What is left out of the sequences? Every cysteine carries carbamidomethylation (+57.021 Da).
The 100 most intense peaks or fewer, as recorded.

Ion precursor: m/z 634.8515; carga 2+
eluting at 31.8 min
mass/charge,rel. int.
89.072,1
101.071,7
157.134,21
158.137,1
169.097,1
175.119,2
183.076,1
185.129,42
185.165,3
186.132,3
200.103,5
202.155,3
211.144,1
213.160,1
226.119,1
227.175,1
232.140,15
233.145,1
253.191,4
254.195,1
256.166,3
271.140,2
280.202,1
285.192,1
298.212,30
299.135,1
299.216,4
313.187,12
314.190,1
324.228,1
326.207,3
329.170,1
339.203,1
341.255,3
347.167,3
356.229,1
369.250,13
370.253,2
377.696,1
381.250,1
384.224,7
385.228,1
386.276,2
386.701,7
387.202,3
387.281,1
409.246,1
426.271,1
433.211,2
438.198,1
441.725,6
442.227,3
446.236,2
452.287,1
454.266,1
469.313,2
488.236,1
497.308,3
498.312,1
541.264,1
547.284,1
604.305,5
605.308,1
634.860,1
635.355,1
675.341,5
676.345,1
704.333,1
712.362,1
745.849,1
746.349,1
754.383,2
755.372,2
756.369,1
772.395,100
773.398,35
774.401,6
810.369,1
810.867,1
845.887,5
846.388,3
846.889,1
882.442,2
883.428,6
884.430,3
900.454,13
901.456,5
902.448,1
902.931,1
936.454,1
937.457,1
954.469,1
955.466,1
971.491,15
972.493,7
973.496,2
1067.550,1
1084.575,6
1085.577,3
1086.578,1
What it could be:
* AILAQPAGTVDGR (confidence 0.99)
Mods: none
Elemental formula: C54H93N17O18
Precursor error: -0.0 ppm
Backbone bonds with an ion: 11 of 12
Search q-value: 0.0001
Protein's organism: Synechocystis sp.
Observed mass: 1267.688 Da
Residues whose order the peaks leave open: A1-I2
Fragment annotation: 101.071 immonium Q, 157.134 a2, 158.137 a2 iso1, 169.097 internal-PA, 175.119 y1, 185.129 b2, 186.132 b2 iso1, 200.103 internal-AQ, 226.119 internal-QP, 227.175 internal-IL, 232.140 y2, 233.145 y2 iso1, 280.202 b3-H2O, 298.212 b3, 299.216 b3 iso1, 313.187 internal-LAQ, 314.190 internal-LAQ iso1, 329.170 y7-H2O^2, 341.255 a4, 347.167 y3, 369.250 b4, 370.253 b4 iso1, 377.696 y8-H2O^2, 386.701 y8^2, 387.202 y8^2 iso1, 426.271 internal-ILAQ, 441.725 y9-H2O^2, 442.227 y9-H2O^2 iso1, 446.236 y4, 469.313 a5, 497.308 b5, 498.312 b5 iso1, 541.264 internal-PAGTVD, 547.284 y5, 604.305 y6, 605.308 y6 iso1, 675.341 y7, 676.345 y7 iso1, 754.383 y8-H2O, 755.372 y8-NH3, 756.369 y8-NH3 iso1, 772.395 y8, 773.398 y8 iso1, 774.401 y8 iso2, 882.442 y9-H2O, 883.428 y9-NH3, 884.430 y9-NH3 iso1, 900.454 y9, 901.456 y9 iso1, 954.469 y10-NH3, 955.466 y10-NH3 iso1, 971.491 y10, 972.493 y10 iso1, 973.496 y10 iso2, 1067.550 y11-NH3, 1084.575 y11, 1085.577 y11 iso1, 1086.578 y11 iso2

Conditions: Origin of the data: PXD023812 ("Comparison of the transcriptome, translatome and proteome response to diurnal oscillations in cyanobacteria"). Source species: Synechocystis sp. PCC 6803 substr. GT-I. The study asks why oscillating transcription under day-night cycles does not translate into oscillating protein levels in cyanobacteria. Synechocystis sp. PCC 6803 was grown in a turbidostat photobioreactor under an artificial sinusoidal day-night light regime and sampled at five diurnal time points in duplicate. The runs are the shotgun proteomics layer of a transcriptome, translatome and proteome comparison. Bead-beating lysis in 8 M urea/TEAB, DTT/CAA reduction-alkylation, Lys-C then trypsin digestion, C18 Sep-Pak cleanup; nanoLC on 50 cm C18 column, 90 min gradient, Q Exactive HF data-dependent Top 8 acquisition. The sample: strain: PCC 6803 substrain GT-I; material: cells; medium: BG-11; setting: turbidostat photobioreactor, artificial day-night light regime, 7% CO2. Digestion of the proteins employed trypsin. Fragmentation: HCD; instrument: Q Exactive HF.